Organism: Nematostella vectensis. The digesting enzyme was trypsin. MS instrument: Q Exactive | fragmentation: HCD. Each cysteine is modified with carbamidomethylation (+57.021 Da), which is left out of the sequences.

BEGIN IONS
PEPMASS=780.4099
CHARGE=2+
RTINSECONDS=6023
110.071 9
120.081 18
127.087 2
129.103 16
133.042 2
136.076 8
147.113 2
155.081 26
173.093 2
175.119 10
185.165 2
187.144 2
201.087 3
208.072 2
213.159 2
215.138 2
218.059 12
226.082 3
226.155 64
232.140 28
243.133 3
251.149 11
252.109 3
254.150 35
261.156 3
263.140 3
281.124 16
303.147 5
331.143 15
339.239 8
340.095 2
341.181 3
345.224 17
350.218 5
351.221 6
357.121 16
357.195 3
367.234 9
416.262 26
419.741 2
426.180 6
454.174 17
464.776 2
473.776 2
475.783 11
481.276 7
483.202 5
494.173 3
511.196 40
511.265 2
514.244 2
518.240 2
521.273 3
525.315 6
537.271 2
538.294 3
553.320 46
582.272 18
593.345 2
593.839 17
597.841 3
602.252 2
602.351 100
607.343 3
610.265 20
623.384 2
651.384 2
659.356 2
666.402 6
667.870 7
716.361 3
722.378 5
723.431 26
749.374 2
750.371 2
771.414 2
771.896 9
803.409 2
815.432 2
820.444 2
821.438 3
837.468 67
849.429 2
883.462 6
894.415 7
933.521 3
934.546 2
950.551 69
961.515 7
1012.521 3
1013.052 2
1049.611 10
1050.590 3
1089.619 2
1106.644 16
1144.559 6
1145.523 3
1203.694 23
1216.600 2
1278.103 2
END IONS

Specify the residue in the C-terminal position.
R (arginine).

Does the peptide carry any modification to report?
Yes. The peptide carries the following: cyclisation to pyroglutamate on the N-terminus.

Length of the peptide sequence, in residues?
The peptide is 15 residues long.

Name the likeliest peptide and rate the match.
(-17.03)-QNMPGVINGIHALGR (prob. 99%)

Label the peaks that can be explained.
110.07 = H immonium, 127.09 = internal-PG-CO, 155.08 = internal-PG, 175.12 = y1, 185.17 = internal-VI-CO, 208.07 = b2-H2O, 213.16 = internal-VI, 226.08 = b2, 232.14 = y2, 251.15 = internal-IH, 254.15 = internal-PGV, 340.10 = b3-NH3, 345.22 = y3, 357.12 = b3, 367.23 = internal-PGVI, 416.26 = y4, 426.18 = a4, 454.17 = b4, 475.78 = y9^2, 481.28 = internal-PGVIN, 483.20 = a5, 494.17 = b5-NH3, 511.20 = b5, 525.32 = y10^2, 538.29 = internal-PGVING, 553.32 = y5, 582.27 = a6, 593.84 = y12-NH3^2, 602.35 = y12^2, 610.27 = b6, 659.36 = y13-NH3^2, 666.40 = y6, 667.87 = y13^2, 723.43 = y7, 771.90 = p-NH3^2, 820.44 = y8-NH3, 837.47 = y8, 894.42 = b9, 933.52 = y9-NH3, 950.55 = y9, 1049.61 = y10, 1089.62 = y11-NH3, 1106.64 = y11, 1144.56 = b11, 1203.69 = y12

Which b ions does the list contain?
b2, b3, b4, b5, b6, b9 and b11.

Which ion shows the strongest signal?
The peak at m/z 602.351 is y12^2: the last 12 residues (PGVINGIHALGR), charge 2+.

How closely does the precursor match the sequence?
The calculated m/z equals 780.4092; accordingly, the error equals +0.9 ppm.